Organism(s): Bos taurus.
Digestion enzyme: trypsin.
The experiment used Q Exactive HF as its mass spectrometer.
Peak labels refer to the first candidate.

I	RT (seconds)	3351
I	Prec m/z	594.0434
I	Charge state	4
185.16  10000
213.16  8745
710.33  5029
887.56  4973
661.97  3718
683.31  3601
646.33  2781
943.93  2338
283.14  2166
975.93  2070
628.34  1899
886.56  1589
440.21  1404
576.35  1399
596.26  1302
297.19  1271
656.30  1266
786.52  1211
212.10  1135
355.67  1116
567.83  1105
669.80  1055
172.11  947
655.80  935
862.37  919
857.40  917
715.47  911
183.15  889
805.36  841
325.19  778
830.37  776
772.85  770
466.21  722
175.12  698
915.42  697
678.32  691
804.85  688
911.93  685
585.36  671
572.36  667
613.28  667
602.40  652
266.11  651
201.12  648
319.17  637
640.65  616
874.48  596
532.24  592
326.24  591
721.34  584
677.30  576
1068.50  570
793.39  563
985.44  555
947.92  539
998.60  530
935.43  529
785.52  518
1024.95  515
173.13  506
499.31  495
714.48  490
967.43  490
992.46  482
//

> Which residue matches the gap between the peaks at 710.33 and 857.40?
The residue mass of phenylalanine (F) is 147.07, which matches the gap of 147.07.

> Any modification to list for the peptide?
Yes - oxidation on M13 and oxidation on M18.

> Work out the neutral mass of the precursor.
(m/z − 1.00728) × 4 = 2372.144 Da.

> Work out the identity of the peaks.
y1 at 175.12, a2 at 185.16, PGG internal at 212.10, b2 at 213.16, y3 at 319.17, LPGG internal at 325.19, b3 at 326.24, y6++ at 355.67, PGGID internal at 440.21, y4 at 466.21, y5 at 613.28, y6-CH4SO at 646.33, y18+++ at 683.31, y6 at 710.33, y13-CH4SO++ at 772.85, y7-CH4SO at 793.39, y13++ at 804.85, y13++ isotope at 805.36, y14-CH4SO++ at 830.37, y7 at 857.40, y14++ at 862.37, y17-CH4SO++ at 943.93, y17++ at 975.93, y9-CH4SO at 1068.50

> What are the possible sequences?
LVLPGGIDTHTHM[Oxidation]QFPFM[Oxidation]GSR
P(correct): 99%

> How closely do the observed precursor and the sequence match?
Theoretical m/z 594.0424; mass error +1.7 ppm.